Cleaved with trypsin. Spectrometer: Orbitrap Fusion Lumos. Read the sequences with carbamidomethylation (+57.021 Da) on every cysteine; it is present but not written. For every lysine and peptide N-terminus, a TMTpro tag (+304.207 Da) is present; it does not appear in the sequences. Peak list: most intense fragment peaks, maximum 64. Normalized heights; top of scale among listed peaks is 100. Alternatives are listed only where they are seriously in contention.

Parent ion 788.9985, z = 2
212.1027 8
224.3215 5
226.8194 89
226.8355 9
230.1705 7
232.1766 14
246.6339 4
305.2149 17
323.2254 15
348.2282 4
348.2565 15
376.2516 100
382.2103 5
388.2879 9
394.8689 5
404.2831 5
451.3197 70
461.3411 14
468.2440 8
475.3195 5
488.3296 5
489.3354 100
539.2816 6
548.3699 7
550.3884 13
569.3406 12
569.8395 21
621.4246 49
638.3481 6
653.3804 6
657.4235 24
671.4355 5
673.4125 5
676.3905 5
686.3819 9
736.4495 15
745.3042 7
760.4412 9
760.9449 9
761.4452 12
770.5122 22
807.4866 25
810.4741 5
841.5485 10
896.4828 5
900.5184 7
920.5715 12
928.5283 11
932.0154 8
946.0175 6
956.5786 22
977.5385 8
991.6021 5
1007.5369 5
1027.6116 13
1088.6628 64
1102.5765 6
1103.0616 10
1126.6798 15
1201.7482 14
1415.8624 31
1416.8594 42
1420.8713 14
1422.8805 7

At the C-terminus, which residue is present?
That is lysine (K).

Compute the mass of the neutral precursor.
Applying (m/z − 1.00728) × 2 yields 1575.982 Da.

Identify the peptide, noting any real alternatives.
ALPAIADAVK
Certainty: high
Other possibilities: none close

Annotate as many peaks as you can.
| m/z | ion |
|---|---|
| 451.32 | y_1 |
| 550.39 | y_2 |
| 621.42 | y_3 |
| 736.45 | y_4 |
| 807.49 | y_5 |
| 920.57 | y_6 |
| 991.60 | y_7 |
| 1088.66 | y_8 |
| 1201.75 | y_9 |
| 376.25 | b_1 |
| 489.34 | b_2 |
| 657.42 | b_4 |
| 770.51 | b_5 |
| 841.55 | b_6 |
| 956.58 | b_7 |
| 1027.61 | b_8 |
| 1126.68 | b_9 |
| 348.26 | a_1 |
| 461.34 | a_2 |
| 468.24 | internal-PAIAD |
| 539.28 | internal-PAIADA |
| 305.21 | cleaved tag |

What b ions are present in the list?
b1, b2, b4, b5, b6, b7, b8 and b9.

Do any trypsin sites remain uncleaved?
No.

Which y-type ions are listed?
y1, y2, y3, y4, y5, y6, y7, y8 and y9.